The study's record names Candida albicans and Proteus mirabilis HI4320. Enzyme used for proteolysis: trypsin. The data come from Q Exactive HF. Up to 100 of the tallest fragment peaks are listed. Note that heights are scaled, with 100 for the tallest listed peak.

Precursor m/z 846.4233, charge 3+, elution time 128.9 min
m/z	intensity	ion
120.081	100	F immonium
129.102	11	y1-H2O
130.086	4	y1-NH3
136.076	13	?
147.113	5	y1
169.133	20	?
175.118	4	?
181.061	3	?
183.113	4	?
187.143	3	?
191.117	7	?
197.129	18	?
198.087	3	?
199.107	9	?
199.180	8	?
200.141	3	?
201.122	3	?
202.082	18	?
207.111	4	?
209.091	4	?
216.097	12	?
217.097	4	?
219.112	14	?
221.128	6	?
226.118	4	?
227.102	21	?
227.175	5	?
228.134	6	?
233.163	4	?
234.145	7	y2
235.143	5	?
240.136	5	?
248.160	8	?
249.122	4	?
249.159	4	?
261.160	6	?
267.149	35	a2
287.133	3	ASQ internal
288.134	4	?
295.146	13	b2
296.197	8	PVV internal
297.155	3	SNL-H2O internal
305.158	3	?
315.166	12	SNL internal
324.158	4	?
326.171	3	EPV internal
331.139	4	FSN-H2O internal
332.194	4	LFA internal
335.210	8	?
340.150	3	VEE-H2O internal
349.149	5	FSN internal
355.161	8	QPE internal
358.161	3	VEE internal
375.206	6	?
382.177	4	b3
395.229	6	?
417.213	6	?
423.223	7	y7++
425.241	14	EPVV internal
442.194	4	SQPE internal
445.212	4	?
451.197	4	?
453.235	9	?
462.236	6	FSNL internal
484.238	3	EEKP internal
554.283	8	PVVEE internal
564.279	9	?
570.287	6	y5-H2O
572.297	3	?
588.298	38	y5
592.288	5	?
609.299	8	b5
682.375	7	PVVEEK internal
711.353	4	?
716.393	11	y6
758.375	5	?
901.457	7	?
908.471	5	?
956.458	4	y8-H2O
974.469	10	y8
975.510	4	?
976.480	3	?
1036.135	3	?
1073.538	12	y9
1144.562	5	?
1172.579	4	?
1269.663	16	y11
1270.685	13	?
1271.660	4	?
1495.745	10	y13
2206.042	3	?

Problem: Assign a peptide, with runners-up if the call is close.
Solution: FFSNLFASQPEPVVEEKPQESK
Confidence: 99%
Alternatives: none

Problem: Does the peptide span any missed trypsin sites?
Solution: No.

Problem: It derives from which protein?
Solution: Ribonuclease E (rne, B4ETC0, Proteus mirabilis), residues 573 to 594.

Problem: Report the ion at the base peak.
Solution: What appears at m/z 120.081 is F immonium, namely the immonium ion of phenylalanine.

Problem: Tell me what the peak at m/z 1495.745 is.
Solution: The annotation at m/z 1495.745 is y13, which stands for the last 13 residues (PEPVVEEKPQESK), charge 1+.